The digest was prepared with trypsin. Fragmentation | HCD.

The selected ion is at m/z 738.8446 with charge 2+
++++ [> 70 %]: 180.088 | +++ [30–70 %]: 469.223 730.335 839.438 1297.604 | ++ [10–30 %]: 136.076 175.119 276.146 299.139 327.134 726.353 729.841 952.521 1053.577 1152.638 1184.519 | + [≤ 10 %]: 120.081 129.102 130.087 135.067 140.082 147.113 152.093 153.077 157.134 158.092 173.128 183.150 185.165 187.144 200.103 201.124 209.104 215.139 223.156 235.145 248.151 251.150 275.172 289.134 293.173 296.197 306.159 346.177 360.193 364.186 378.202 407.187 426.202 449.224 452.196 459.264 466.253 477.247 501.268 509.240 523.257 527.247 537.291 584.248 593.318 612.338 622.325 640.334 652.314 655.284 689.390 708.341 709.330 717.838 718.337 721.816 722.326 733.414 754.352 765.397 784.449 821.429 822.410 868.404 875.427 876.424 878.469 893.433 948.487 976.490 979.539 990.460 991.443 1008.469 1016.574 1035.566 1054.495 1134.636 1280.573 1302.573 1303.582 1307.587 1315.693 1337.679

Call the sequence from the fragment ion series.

Precursor at m/z 738.8446 and 2+, hence neutral mass 1475.675 Da.

y ladder from the C-terminus, baseline water + proton = 19.018:
y1 175.119: +156.101 = R
y2 306.159: +131.040 = M
y3 469.223: +163.064 = Y
y4 584.248: +115.025 = D
y5 655.284: +71.036 = A
y6 754.352: +99.068 = V
y7 868.404: +114.052 = N
y(n) 1184.519: +316.115 = perhaps C(+57.02) + R (order unknown)
y(n) 1297.604: +113.085 = L/I
The whole peptide (MH+) lies 179.08 above the last y ion, matching H with the terminal +42.01

b-ion ladder, read starting at the N-terminus, from a single proton (1.007):
b(n) 893.433: +892.426 = a gap (residues unknown)
b(n) 1008.469: +115.036 = D
b(n) 1302.573: +294.104 = perhaps F + M(+15.99), or M + Y (order unknown)
What remains between the final b ion and the whole peptide (MH+, less water)? 156.10 = R

Putting the steps together: [Acetyl]-HL[316.115]NVADYMR. This is not a full sequence. I and L are not distinguished.

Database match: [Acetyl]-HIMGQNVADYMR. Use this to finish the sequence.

MGQ weighs 316.121, for the gap of 316.115.
Peptide mass: 1475.665 Da (calculated).

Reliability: 0.90
Interpreted peaks: imm. Y 136.076; y1-NH3 158.092; y1 175.119; y2-NH3 289.134; y2 306.159; y3-NH3 452.196; y3 469.223; y9^2+ 527.247; y4 584.248; y5 655.284; precursor-H2O^2+ 729.841; precursor-NH3^2+ 730.335; y6 754.352; y7 868.404; b8-H2O 875.427; b8 893.433; b9-H2O 990.460; b9-NH3 991.443; b9 1008.469; y10 1184.519; y11-NH3 1280.573; y11 1297.604; b11 1302.573; b11 isotope 1303.582